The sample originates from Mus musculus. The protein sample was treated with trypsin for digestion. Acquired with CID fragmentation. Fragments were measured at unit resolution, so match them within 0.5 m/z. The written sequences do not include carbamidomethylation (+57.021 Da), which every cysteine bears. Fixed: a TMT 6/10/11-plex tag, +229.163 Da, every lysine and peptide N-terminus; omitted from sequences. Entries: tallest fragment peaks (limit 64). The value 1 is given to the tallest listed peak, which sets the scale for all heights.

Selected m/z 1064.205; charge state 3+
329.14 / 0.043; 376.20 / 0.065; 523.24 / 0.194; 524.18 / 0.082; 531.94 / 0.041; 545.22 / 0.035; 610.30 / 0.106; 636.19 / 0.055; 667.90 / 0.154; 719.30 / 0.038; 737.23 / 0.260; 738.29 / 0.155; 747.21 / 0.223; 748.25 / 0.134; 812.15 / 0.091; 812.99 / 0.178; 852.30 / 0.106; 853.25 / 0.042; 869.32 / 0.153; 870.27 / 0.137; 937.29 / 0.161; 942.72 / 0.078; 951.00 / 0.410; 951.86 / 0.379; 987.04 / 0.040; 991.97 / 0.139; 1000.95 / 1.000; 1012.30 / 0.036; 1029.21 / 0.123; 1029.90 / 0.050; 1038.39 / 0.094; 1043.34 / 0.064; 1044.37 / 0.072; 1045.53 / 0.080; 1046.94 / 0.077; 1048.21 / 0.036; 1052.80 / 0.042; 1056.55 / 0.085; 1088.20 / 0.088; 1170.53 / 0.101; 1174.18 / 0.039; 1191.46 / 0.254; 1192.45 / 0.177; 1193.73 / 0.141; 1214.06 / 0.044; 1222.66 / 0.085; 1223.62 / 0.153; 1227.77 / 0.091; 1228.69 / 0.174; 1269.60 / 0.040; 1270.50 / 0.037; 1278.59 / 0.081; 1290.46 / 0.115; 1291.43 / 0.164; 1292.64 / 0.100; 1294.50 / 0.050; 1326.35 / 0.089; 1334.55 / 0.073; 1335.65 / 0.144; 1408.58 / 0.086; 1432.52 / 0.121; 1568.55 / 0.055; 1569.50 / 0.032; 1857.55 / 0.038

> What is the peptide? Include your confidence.
VPLAHPEDMDSSDNYVEPLDTIFK
Chance of being right: 99%

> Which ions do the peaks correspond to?
329.14 -> b1, 376.20 -> y1, 523.24 -> y2, 524.18 -> y2 13C, 531.94 -> y7^2+, 610.30 -> b4 or b9^2+, 636.19 -> y3, 667.90 -> b10^2+, 737.23 -> y4, 738.29 -> y4 13C, 747.21 -> b5, 748.25 -> b5 13C, 812.15 -> b13^2+, 852.30 -> y5, 853.25 -> y5 13C, 869.32 -> b14^2+, 951.00 -> b15^2+, 1000.95 -> b16^2+, 1044.37 -> y7-H2O, 1045.53 -> y7-NH3, 1088.20 -> b8, 1170.53 -> b19^2+, 1174.18 -> y18^2+, 1191.46 -> y8, 1192.45 -> y8 13C, 1222.66 -> y19^2+, 1227.77 -> b20^2+, 1278.59 -> b21^2+, 1290.46 -> y9, 1291.43 -> y20^2+, 1326.35 -> y21^2+, 1408.58 -> b23^2+